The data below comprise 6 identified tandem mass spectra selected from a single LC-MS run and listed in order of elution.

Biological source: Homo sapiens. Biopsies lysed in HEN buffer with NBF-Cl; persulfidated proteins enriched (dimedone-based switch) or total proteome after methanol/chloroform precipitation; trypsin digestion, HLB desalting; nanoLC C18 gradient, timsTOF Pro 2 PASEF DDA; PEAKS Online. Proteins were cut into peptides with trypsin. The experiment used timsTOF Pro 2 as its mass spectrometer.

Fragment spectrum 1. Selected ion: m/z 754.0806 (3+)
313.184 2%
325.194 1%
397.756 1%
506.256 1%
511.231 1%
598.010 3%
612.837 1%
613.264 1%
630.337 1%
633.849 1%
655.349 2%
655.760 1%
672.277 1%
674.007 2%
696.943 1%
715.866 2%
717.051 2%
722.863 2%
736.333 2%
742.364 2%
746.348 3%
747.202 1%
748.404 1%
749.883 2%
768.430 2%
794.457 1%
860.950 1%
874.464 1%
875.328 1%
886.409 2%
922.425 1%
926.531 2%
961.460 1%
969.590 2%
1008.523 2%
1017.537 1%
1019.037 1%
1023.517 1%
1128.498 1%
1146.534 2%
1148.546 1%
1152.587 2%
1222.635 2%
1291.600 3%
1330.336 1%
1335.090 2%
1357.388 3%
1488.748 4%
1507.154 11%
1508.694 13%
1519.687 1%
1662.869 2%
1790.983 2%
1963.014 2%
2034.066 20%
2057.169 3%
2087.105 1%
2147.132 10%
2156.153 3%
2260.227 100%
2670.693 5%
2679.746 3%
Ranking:
  IIAGDKEVVIAQNDKHTGPVR - probable, 90%
Precursor mass error: -6.0 ppm
Protein match: Protein transport protein Sec31A (SEC31A, O94979)
Observed mass: 2259.220 Da
Order not fixed by the main ion series: G4-D5, E7-I10, A11-Q12, N13-D14, K15-R21
Assignments: precursor-NH3+++ = 748.404 | y7+ = 794.457 | y19-H2O++ = 1008.523 | y19++ = 1017.537 | y9+ = 1023.517 | y11+ = 1222.635 | y15+ = 1662.869 | y16+ = 1790.983 | y18+ = 1963.014 | y19+ = 2034.066 | y20+ = 2147.132 | precursor+ = 2260.227

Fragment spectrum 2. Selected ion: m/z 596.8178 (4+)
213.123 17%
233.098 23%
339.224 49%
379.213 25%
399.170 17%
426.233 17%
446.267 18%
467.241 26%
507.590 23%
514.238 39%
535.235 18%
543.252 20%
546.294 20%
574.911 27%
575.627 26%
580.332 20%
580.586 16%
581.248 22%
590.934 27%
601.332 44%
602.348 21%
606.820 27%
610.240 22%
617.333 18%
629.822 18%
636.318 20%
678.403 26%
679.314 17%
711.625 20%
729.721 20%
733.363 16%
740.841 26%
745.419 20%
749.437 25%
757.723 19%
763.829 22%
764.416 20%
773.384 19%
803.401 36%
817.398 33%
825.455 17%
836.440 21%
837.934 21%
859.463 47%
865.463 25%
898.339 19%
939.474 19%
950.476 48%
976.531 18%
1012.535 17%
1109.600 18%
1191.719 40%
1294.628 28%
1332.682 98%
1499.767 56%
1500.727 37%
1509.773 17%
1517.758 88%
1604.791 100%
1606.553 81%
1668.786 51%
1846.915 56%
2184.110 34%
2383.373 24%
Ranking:
  ISPQIQLSGQTEQTQKAGEGKR - probable, 90%
Precursor mass error: -1.4 ppm
Protein match: Cornulin (CRNN, Q9UBG3)
Observed mass: 2383.242 Da
Order not fixed by the main ion series: P3-Q4, I5-L7, G9-Q10, T11-Q15, G18-R22
Assignments: b4+ = 426.233 | y5+ = 546.294 | y6+ = 617.333 | y7+ = 745.419 | y21+++ = 757.723 | b18-H2O++ = 939.474 | y12+ = 1332.682 | y14-NH3+ = 1500.727 | y14+ = 1517.758 | y15+ = 1604.791 | y20+ = 2184.110

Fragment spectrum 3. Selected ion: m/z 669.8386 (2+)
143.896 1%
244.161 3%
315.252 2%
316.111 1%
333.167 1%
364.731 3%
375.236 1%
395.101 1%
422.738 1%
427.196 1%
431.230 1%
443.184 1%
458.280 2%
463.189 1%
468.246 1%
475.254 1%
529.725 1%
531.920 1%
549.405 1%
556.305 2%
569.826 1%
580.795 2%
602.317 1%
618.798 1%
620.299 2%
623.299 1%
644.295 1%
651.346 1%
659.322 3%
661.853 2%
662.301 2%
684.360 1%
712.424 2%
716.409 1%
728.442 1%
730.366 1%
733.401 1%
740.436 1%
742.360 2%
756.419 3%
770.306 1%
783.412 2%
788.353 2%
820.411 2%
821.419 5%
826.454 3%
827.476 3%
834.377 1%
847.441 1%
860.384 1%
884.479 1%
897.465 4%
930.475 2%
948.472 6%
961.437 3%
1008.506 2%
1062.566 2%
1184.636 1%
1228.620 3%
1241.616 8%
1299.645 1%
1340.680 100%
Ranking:
  NYIQSLTQM(ox)PK - probable, 90%
Precursor mass error: -1.7 ppm
Protein match: Mitogen-activated protein kinase 14 (MAPK14, Q16539)
Observed mass: 1337.663 Da
Order not fixed by the main ion series: N1-S5, P10-K11
Assignments: y2+ = 244.161 | y5-CH4SO+ = 556.305 | y5+ = 620.299 | y6+ = 733.401 | y7-CH4SO+ = 756.419 | b7+ = 820.411 | y8-CH4SO+ = 884.479 | b8-H2O+ = 930.475 | b8+ = 948.472

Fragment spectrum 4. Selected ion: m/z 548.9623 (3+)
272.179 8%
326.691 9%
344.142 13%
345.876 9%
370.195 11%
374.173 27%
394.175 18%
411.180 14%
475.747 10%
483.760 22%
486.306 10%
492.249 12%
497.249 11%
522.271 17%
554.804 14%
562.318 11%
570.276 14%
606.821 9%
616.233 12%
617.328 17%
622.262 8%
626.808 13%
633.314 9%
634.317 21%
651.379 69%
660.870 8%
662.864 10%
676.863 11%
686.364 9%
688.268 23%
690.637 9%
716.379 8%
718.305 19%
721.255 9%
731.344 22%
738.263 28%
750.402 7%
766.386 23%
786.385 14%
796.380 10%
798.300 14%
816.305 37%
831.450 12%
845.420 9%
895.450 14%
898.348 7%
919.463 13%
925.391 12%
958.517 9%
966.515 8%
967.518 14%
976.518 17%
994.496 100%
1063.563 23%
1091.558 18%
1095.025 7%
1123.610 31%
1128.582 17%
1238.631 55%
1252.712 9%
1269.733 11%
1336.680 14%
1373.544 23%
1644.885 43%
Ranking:
  HANAKPFEVPFLKF - probable, 90%
Precursor mass error: -10.5 ppm
Protein match: ADP-sugar pyrophosphatase (NUDT5, Q9UKK9)
Observed mass: 1643.865 Da
Order not fixed by the main ion series: H1-A4, P6-F7, L12-F14
Assignments: b4+ = 394.175 | internal PFLK = 486.306 | b5+ = 522.271 | y9++ = 562.318 | y5+ = 651.379 | b7+ = 766.386 | b8+ = 895.450 | b9-H2O+ = 976.518 | b9+ = 994.496 | a10+ = 1063.563 | b10+ = 1091.558 | y9+ = 1123.610 | b11+ = 1238.631 | precursor+ = 1644.885

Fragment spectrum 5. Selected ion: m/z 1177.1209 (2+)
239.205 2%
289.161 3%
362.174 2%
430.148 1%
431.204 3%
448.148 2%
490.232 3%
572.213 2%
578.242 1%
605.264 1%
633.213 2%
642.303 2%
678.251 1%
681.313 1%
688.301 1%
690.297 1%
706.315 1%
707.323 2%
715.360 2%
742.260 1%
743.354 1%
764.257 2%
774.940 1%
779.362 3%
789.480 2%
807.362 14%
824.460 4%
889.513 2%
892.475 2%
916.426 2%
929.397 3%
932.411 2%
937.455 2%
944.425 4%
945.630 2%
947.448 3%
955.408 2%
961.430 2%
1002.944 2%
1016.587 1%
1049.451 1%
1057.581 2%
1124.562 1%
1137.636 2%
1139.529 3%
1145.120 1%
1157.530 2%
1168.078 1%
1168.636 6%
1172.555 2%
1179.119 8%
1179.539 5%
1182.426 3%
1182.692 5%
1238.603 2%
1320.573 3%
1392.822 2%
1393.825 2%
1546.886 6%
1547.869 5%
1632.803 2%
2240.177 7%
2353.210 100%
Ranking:
  TDTM(ox)IQTPGPLPAPQLTSTVLR - probable, 90%
Precursor mass error: -3.7 ppm
Protein match: Cohesin subunit SA-1 (STAG1, Q8WVM7)
Observed mass: 2352.227 Da
Order not fixed by the main ion series: T1-I5, P8-G9, P10-L11, P12-Q15, L16-R22
Assignments: b5+ = 578.242 | b6-H2O+ = 688.301 | b6+ = 706.315 | b7-CH4SO+ = 743.354 | a7+ = 779.362 | y7+ = 789.480 | b7+ = 807.362 | y16++ = 824.460 | b9+ = 961.430 | precursor-CH4SO++ = 1145.120 | y11+ = 1182.692 | y13+ = 1392.822 | y13+ isotope = 1393.825 | y15+ = 1546.886

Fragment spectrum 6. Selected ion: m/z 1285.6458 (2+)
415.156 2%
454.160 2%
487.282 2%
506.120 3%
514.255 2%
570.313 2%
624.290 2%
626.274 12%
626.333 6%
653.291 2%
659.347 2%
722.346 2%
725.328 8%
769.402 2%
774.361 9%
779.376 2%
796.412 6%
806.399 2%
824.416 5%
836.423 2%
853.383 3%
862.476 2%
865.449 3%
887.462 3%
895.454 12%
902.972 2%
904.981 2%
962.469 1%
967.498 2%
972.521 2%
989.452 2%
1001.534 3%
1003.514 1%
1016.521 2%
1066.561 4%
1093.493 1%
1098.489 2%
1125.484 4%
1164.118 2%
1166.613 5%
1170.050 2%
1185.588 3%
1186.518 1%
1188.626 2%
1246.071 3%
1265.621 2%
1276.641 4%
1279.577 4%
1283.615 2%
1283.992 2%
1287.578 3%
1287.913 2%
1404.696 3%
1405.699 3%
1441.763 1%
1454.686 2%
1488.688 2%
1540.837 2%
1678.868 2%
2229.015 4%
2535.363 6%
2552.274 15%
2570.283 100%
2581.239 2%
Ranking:
  VTDYFVVAGLTDTSTLLDQEINR - probable, 90%
Precursor mass error: -5.5 ppm
Protein match: DENN domain-containing protein 4C (DENND4C, Q5VZ89)
Observed mass: 2569.277 Da
Order not fixed by the main ion series: V1-T2, D3-F5, G9-T11, D12-T13, S14-L16, Q19-R23
Assignments: y4-NH3+ = 514.255 | b5+ = 626.274 | y5+ = 659.347 | y6+ = 774.361 | b7-H2O+ = 806.399 | b7+ = 824.416 | y16-NH3++ = 865.449 | y7+ = 887.462 | b8+ = 895.454 | b11+ = 1166.613 | y21++ = 1185.588 | y10+ = 1188.626 | precursor-H2O++ = 1276.641 | y12+ = 1404.696 | y12+ isotope = 1405.699 | y13-NH3+ = 1488.688 | precursor+ = 2570.283